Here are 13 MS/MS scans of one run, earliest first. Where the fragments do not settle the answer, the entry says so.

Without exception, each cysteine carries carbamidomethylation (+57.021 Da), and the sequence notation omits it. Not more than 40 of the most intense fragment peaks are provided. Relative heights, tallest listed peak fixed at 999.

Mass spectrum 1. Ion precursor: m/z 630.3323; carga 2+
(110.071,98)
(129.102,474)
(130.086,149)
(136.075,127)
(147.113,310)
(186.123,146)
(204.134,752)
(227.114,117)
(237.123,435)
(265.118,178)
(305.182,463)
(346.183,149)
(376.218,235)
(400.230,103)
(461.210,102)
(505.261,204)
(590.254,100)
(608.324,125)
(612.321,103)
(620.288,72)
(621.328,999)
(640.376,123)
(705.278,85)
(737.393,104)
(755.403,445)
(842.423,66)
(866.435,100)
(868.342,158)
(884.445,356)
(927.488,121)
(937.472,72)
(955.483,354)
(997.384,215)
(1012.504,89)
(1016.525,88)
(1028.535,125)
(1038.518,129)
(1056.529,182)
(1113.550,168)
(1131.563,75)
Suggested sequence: no peptide assigned
Neutral mass: 1258.650 Da

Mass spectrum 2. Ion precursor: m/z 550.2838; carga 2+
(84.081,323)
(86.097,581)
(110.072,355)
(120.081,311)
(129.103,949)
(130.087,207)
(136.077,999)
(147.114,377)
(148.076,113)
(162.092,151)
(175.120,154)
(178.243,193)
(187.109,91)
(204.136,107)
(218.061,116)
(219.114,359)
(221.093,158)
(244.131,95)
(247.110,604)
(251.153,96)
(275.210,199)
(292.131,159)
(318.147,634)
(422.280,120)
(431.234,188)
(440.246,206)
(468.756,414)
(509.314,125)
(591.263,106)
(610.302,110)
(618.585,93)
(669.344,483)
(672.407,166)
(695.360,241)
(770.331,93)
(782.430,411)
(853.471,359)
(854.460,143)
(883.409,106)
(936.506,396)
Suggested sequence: unassigned
Neutral mass: 1098.553 Da

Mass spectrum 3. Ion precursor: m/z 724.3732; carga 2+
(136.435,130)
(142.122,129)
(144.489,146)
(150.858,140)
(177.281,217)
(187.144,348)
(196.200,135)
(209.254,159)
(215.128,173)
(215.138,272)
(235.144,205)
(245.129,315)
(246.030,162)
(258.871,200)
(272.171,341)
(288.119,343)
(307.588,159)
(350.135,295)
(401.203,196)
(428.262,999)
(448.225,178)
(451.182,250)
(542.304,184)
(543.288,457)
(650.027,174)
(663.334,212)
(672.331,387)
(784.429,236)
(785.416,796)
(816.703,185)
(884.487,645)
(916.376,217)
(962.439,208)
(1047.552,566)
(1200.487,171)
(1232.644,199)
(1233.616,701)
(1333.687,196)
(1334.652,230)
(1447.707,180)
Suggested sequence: ITGEYVLEN(+0.98)GVPR
How sure: 0.99
Not ruled out: none in contention
Modified residues: deamidation on N9 | Calculated mass: 1446.7355 Da | Share of listed intensity explained: 62% | Cleavages seen: 9 of 12 | Neutral mass: 1446.732 Da
Labelled peaks:
a2	187.144
b2	215.138
y2	272.171
internal TGE	288.119
internal GEY	350.135
b4	401.203
y4	428.262
internal TGEY	451.182
y5	543.288
b6	663.334
y6	672.331
y7	785.416
y8	884.487
y9	1047.552
y11	1233.616
y12	1334.652

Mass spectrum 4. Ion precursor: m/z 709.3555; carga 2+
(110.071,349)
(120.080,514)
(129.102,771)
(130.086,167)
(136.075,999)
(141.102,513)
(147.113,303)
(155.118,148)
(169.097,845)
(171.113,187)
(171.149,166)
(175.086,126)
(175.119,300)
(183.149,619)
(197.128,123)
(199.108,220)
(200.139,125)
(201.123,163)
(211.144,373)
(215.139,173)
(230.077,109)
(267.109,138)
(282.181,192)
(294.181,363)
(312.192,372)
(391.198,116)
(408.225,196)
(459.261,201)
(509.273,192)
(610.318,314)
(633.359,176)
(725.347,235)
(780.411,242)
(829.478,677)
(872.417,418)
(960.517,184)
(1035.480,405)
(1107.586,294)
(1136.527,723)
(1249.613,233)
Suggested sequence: APITYFDTTNFK
How sure: 0.99
Not ruled out: none in contention
Modified residues: none | Calculated mass: 1416.6925 Da | Share of listed intensity explained: 71% | Cleavages seen: 10 of 11 | Protein: 3-oxoacyl-[acyl-carrier-protein] synthase 2 (fabF, A0A2D3LI89) | Neutral mass: 1416.696 Da
Labelled peaks:
imm F	120.080
y1-H2O	129.102
y1-NH3	130.086
imm Y	136.075
a2	141.102
y1	147.113
b2	169.097
internal PI-CO	183.149
internal IT-H2O	197.128
internal PI	211.144
internal IT	215.139
b3	282.181
y2	294.181
internal PIT	312.192
y3-NH3	391.198
y3	408.225
y4	509.273
y5	610.318
y6	725.347
y7	872.417
y8	1035.480
y9	1136.527
y10	1249.613

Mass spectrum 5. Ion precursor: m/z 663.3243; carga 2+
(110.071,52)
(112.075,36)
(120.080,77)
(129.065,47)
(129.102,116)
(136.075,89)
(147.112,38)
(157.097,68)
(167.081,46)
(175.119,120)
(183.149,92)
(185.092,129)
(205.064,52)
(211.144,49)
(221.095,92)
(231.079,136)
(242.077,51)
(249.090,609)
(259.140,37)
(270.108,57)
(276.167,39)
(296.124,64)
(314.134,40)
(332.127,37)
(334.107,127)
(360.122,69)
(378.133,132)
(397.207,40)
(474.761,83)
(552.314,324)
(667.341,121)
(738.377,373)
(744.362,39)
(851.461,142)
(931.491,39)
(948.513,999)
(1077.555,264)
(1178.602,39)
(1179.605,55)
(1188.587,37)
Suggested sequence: none found
Neutral mass: 1324.634 Da

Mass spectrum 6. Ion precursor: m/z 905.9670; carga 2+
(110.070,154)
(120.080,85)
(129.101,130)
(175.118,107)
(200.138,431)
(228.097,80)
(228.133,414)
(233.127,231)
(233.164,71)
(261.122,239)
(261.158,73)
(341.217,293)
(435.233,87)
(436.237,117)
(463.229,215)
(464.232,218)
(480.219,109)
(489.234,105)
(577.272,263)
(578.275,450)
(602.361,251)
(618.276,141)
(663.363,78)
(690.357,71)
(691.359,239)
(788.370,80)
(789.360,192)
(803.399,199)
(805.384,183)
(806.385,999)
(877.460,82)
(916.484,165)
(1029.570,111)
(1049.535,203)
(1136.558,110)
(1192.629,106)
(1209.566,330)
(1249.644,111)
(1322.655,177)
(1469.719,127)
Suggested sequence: NILFICGGAFDGIERK isolated at M+1
How sure: 0.90
Not ruled out: none in contention
Modified residues: only the fixed ones | Calculated mass: 1808.9243 Da | Share of listed intensity explained: 31% | Cleavages seen: 6 of 15 | Protein: ATP-dependent Clp protease ATP-binding subunit ClpX (clpX, A0A0H5B2X5) | Neutral mass: 1809.919 Da (M+1 peak)
Labelled peaks:
imm F	120.080
y1-H2O	129.101
a2	200.138
b2	228.133
b3	341.217
y5	602.361
y10	1049.535
y11	1209.566
y12	1322.655
y13	1469.719

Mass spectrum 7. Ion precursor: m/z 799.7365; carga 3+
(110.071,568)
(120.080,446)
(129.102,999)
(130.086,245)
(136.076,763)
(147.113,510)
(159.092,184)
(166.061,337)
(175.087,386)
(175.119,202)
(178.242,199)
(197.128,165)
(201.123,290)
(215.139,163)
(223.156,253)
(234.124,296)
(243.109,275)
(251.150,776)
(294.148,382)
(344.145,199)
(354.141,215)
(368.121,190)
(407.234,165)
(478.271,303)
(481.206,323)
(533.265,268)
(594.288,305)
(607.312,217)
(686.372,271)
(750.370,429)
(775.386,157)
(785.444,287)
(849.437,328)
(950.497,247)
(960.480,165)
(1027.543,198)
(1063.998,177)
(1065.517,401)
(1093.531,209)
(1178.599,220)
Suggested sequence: IHDDIKVEDIQNQVE(+14.02)EALM(+15.99)K
How sure: 0.85
Not ruled out: none in contention
Modified residues: methylation on E15 and oxidation on M19 | Calculated mass: 2396.1893 Da | Share of listed intensity explained: 67% | Cleavages seen: 13 of 19 | Neutral mass: 2396.188 Da
Labelled peaks:
imm H	110.071
y1-H2O	129.102
y1-NH3	130.086
y1	147.113
a2	223.156
internal QN	243.109
b2	251.150
y2	294.148
internal DDI	344.145
internal HDD	368.121
y3	407.234
y4	478.271
b4	481.206
b9++	533.265
b5	594.288
y5	607.312
y6-CH4SO	686.372
y6	750.370
y7-CH4SO	785.444
y7	849.437
b8	950.497
b16++	960.480
y9-CH4SO	1027.543
b9	1065.517
b10	1178.599

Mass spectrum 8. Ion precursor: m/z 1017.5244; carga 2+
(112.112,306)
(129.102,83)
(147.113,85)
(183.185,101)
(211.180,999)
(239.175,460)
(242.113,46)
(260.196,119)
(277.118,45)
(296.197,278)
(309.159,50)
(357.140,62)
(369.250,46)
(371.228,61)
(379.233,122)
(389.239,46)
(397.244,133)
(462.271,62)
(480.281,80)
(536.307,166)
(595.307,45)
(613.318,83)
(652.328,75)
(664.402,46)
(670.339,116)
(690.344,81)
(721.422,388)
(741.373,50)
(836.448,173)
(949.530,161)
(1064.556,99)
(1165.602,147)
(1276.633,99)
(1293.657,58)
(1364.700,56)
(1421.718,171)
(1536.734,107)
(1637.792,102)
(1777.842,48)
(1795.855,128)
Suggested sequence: (+26.02)-VLGTTDGAQTDLDGKFELK
How sure: 0.85
Not ruled out: none in contention
Modified residues: an acetaldehyde adduct on the N-terminus | Calculated mass: 2033.0317 Da | Share of listed intensity explained: 87% | Cleavages seen: 17 of 18 | Neutral mass: 2033.034 Da
Labelled peaks:
y1-H2O	129.102
y1	147.113
a2	211.180
b2	239.175
y2	260.196
internal FE	277.118
b3	296.197
a4	369.250
y3-H2O	371.228
b4-H2O	379.233
y3	389.239
b4	397.244
b5-H2O	480.281
y4	536.307
b6-H2O	595.307
b6	613.318
b7-H2O	652.328
y5	664.402
b7	670.339
y6	721.422
b8	741.373
y7	836.448
y8	949.530
y9	1064.556
y10	1165.602
y11-NH3	1276.633
y11	1293.657
y12	1364.700
y13	1421.718
y14	1536.734
y15	1637.792
y17-H2O	1777.842
y17	1795.855

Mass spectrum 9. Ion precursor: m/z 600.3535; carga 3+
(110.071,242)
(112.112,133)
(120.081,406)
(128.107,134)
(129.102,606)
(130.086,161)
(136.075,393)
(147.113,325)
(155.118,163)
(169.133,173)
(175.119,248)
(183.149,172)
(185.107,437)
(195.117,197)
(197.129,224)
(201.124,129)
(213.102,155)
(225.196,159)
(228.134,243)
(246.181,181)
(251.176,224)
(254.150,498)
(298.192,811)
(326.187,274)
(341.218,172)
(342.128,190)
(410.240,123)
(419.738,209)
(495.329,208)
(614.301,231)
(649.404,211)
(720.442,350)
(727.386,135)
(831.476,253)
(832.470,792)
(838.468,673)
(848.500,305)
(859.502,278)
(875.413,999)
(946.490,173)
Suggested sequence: (+26.02)-IKNLLDDIQANIFKK
How sure: 0.35
Not ruled out: none in contention
Neutral mass: 1798.039 Da
Labelled peaks:
a1	112.112
imm F	120.081
y1-H2O	129.102
y1-NH3	130.086
y1	147.113
b2-NH3	251.176
internal NLL	341.218
b7++	419.738
b4	495.329
y5	649.404
y6	720.442
y7-NH3	831.476
b7	838.468
y7	848.500

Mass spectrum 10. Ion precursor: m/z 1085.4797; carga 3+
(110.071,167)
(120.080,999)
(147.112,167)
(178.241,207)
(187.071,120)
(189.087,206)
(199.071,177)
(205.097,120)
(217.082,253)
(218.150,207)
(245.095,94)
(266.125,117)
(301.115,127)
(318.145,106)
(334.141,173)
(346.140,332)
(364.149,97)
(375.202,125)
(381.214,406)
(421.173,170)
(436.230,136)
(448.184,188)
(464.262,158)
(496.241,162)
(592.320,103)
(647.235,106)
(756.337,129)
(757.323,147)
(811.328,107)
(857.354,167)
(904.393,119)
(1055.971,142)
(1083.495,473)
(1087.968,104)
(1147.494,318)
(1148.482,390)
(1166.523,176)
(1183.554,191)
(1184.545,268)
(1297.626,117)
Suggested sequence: DTFGENFIGVGIHQFNQSDPM(+15.99)FCTN(+0.98)YAK
How sure: 0.90
Not ruled out: none in contention
Modified residues: oxidation on M21 and deamidation on N25 | Calculated mass: 3253.4121 Da | Share of listed intensity explained: 70% | Cleavages seen: 12 of 27 | Neutral mass: 3253.417 Da
Labelled peaks:
imm H	110.071
imm F	120.080
y1	147.112
internal GE	187.071
a2	189.087
b2-H2O	199.071
internal FG	205.097
b2	217.082
y2	218.150
internal PM(+15.99)	245.095
internal HQ	266.125
internal GEN	301.115
internal FGE	334.141
b3-H2O	346.140
b3	364.149
internal NFI	375.202
y3	381.214
b4	421.173
internal GIHQ	436.230
internal FGEN	448.184
y4	496.241
b6-NH3	647.235
y6	757.323
b7	811.328
y7	904.393
y18-CH4SO++	1055.971
y18++	1087.968
y9	1148.482

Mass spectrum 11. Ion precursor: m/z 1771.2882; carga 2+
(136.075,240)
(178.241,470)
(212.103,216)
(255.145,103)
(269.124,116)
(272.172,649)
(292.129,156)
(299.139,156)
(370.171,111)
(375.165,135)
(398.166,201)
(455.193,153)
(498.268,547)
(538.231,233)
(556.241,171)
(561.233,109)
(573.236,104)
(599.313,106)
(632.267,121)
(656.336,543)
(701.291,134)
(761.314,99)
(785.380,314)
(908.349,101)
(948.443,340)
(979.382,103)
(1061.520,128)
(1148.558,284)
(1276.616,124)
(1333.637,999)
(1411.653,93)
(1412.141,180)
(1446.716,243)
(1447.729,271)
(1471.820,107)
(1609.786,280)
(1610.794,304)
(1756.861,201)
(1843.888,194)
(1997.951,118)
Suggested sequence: YYQTYPNGEYAEM(+15.99)ASFYIGQSLYEGTPEPR isolated at M+1
How sure: 0.90
Not ruled out: YYQTYPN(+0.98)GEYAEM(+15.99)ASFYIGQSLYEGTPEPR, probability 0.05
Modified residues: oxidation on M13 | Calculated mass: 3539.5504 Da | Share of listed intensity explained: 85% | Cleavages seen: 16 of 29 | Neutral mass: 3540.562 Da (M+1 peak)
Labelled peaks (top candidate):
imm Y	136.075
internal PN	212.103
y2-NH3	255.145
internal PNG	269.124
y2	272.172
internal YQ	292.129
a2	299.139
internal YPN	375.165
internal PNGE	398.166
b3	455.193
y4	498.268
b4-H2O	538.231
b4	556.241
internal PNGEY	561.233
y5	599.313
internal PNGEYA	632.267
y6	656.336
b5-H2O	701.291
y7	785.380
y8	948.443
y9	1061.520
y10	1148.558
y11	1276.616
y12	1333.637
y13	1446.716
y13 M+1	1447.729
y14	1609.786
y14 M+1	1610.794
y15	1756.861
y16	1843.888
y18-CH4SO	1997.951

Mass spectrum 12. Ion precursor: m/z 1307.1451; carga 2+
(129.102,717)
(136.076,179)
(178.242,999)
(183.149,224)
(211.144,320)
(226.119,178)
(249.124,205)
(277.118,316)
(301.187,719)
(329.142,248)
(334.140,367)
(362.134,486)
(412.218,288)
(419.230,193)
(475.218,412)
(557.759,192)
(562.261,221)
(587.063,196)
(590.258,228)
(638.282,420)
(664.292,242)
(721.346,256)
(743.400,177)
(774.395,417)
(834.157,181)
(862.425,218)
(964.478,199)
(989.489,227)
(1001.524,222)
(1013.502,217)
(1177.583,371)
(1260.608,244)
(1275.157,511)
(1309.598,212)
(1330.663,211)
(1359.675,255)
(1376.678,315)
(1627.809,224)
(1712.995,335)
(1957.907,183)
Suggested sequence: FEGIKDALDSIM(+15.99)QAIKDAGYEPGK isolated at M+1
How sure: 0.70
Not ruled out: FEGIKDALDSIM(+15.99)Q(+0.98)AIKDAGYEPGK, probability 0.20
Protein: Enolase (eno, A0A2A6EF08) | Neutral mass: 2612.276 Da (M+1 peak)
Labelled peaks (top candidate):
y1-H2O	129.102
imm Y	136.076
a2	249.124
b2	277.118
y3	301.187
b3	334.140
y4-H2O	412.218
y7	721.346
y9	964.478
b9	989.489

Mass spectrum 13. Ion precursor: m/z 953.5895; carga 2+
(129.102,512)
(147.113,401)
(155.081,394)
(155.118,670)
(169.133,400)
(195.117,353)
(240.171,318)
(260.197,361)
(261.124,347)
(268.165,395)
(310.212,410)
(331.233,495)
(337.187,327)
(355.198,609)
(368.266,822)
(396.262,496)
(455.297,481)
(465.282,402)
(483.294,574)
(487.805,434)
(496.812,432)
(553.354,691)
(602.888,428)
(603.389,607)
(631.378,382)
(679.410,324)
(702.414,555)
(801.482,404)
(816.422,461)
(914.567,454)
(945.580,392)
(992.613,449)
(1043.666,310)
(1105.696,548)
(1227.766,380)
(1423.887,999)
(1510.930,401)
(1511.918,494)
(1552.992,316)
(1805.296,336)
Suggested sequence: (+26.02)-KAGISPVLTVLVATAQALK
How sure: 0.75
Not ruled out: none in contention
Neutral mass: 1905.164 Da
Labelled peaks:
y1-H2O	129.102
y1	147.113
b1	155.118
y2	260.197
internal PVL	310.212
y3	331.233
internal GISP	355.198
a4	368.266
b4	396.262
a5	455.297
b5-H2O	465.282
b5	483.294
b10-H2O++	487.805
b10++	496.812
b11++	553.354
b12++	602.888
b12++ M+1	603.389
y6	631.378
b7	679.410
y7	702.414
y8	801.482
y9	914.567
b10	992.613
b11	1105.696
y12	1227.766
y14	1423.887
y15	1510.930

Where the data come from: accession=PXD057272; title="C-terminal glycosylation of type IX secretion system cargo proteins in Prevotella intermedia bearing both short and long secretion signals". The sample is from Prevotella intermedia ATCC 25611 = DSM 20706. Experimental condition: strain: ATCC 25611; medium: brain-heart infusion and tryptic soy broth with hemin, vitamin K and cysteine; time: 24 h growth. Digestion enzyme: trypsin. Mass spectrometer used: Orbitrap Fusion Lumos.